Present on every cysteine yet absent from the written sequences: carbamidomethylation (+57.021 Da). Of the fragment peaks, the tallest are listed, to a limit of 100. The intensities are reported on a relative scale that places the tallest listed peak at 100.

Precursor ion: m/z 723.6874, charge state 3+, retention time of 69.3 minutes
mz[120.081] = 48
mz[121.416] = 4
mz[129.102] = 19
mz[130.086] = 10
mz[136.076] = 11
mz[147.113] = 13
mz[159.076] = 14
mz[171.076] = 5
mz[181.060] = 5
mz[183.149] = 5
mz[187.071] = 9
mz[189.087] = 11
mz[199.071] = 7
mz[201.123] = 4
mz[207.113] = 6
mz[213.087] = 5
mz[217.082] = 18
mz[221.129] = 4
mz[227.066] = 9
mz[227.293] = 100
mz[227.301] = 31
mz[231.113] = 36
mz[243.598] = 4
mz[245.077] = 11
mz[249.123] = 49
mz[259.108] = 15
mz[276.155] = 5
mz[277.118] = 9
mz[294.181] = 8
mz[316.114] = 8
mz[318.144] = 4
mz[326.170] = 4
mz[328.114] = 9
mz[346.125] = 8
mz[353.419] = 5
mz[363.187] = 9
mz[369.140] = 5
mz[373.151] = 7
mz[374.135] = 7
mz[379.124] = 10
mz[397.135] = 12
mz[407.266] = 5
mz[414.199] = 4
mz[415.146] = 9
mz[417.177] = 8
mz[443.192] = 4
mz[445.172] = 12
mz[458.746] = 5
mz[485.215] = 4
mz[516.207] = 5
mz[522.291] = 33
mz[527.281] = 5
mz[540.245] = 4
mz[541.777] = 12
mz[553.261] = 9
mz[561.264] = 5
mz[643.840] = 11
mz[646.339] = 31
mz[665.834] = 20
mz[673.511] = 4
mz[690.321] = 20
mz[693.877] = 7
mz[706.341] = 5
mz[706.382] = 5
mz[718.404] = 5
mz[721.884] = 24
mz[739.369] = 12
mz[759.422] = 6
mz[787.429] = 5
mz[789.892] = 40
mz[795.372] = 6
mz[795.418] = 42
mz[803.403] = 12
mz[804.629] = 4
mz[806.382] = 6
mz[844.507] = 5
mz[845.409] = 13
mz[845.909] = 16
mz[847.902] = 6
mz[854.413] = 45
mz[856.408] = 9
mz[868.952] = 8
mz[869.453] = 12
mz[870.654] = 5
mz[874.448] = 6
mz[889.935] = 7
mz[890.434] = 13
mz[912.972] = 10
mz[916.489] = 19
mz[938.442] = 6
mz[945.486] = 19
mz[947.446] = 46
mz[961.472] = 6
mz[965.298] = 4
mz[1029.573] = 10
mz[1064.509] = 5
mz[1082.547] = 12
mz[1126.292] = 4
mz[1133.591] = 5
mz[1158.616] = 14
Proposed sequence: EDTSFFGVQEIIIHDQYK
Reliability: near certain
Mods: none
Elemental formula: C99H145N23O32
Theoretical neutral mass: 2168.0426 Da
Share of listed intensity explained: 28%
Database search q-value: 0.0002
From protein: Coagulation factor XI (F11, P03951)
Measured neutral mass: 2168.040 Da
Order not fixed by the main ion series: E1-D2, G7-V8, D15-Y17
Interpreted peaks: 120.081 [immonium F]; 795.418 [y13^2]; 721.884 [y12^2]; 690.321 [y5]; 916.489 [y7]; 129.102 [y1-H2O]; 217.082 [a2]; 1158.616 [y9]; 147.113 [y1]; 803.403 [y6]; 869.453 [y14^2 M+1]; 136.076 [immonium Y]; 643.840 [y10^2]; 245.077 [b2]; 1029.573 [y8]; 130.086 [y1-NH3]; 328.114 [b3-H2O]; 553.261 [y4]; 415.146 [b4-H2O]; 227.066 [b2-H2O]; 868.952 [y14^2]; 346.125 [b3]; 458.746 [y7^2]; 414.199 [GVQE internal]

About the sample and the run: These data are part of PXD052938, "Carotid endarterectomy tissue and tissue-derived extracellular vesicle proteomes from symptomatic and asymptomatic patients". Sample source (organism): Homo sapiens. Digestion was done with trypsin. Data were collected with HCD fragmentation on Orbitrap Exploris 480.